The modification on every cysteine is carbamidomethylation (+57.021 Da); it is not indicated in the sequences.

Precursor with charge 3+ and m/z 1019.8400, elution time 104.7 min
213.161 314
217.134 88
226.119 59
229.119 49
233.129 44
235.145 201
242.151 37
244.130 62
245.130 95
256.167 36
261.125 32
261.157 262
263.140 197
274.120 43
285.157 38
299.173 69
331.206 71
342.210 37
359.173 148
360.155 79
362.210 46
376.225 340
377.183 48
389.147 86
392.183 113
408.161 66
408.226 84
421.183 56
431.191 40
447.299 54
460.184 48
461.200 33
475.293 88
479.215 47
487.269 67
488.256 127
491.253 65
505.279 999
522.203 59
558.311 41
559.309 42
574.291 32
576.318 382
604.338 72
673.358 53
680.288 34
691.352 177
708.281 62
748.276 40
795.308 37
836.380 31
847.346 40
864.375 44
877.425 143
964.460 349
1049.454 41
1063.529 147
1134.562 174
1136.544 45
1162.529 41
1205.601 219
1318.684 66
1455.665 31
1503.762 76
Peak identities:
m/z 213.16: b2
m/z 217.13: internal PF-CO
m/z 229.12: internal VE
m/z 233.13: internal PY-CO
m/z 235.15: internal VY-CO
m/z 242.15: internal QL
m/z 244.13: y2-NH3
m/z 245.13: internal PF
m/z 256.17: internal LAA
m/z 261.13: internal PY
m/z 261.16: y2
m/z 263.14: internal VY
m/z 274.12: internal SW
m/z 285.16: internal VGQ
m/z 299.17: internal GQL
m/z 359.17: internal PFN
m/z 362.21: internal VYV
m/z 376.23: b3
m/z 389.15: internal SWD
m/z 392.18: internal YVE
m/z 408.16: internal PYM[Oxidation]
m/z 408.23: y3
m/z 431.19: internal DAPF
m/z 447.30: a4
m/z 460.18: internal SWDA
m/z 475.29: b4
m/z 479.22: internal YVES
m/z 487.27: y4-H2O
m/z 488.26: y4-NH3
m/z 491.25: internal VYVE
m/z 505.28: y4
m/z 522.20: internal PYM[Oxidation]N
m/z 576.32: y5
m/z 604.34: b5
m/z 673.36: b6-H2O
m/z 708.28: internal PYM[Oxidation]NW
m/z 877.43: y7
m/z 964.46: y8
m/z 1063.53: y9
m/z 1134.56: y10
m/z 1205.60: y11
m/z 1318.68: y12
m/z 1455.67: b12
m/z 1503.76: y14
Top candidate: IVYVESPYM[Oxidation]NWGVGQLAAVSWDAPFNK (98%)
Elemental formula: C143H205N33O40S; Calculated mass: 3056.4742 Da; Bond coverage: 16 of 26; Source protein: Hydrazine synthase subunit alpha (kuste2861, Q1Q0T2); Position in protein: 325-351; Protein's organism: Kuenenia stuttgartiensis

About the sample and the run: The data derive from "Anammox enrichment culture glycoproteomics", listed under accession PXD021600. Species listed for the study: Candidatus Kuenenia stuttgartensis and Candidatus Brocadia sapporoensis. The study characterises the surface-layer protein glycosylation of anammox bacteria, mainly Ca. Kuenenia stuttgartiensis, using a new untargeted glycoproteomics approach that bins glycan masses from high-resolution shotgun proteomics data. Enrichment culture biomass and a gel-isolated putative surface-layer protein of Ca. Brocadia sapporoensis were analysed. Sample details: material: enrichment culture biomass. Cleavage enzyme: trypsin. Mass spectrometer Q Exactive, fragmentation HCD.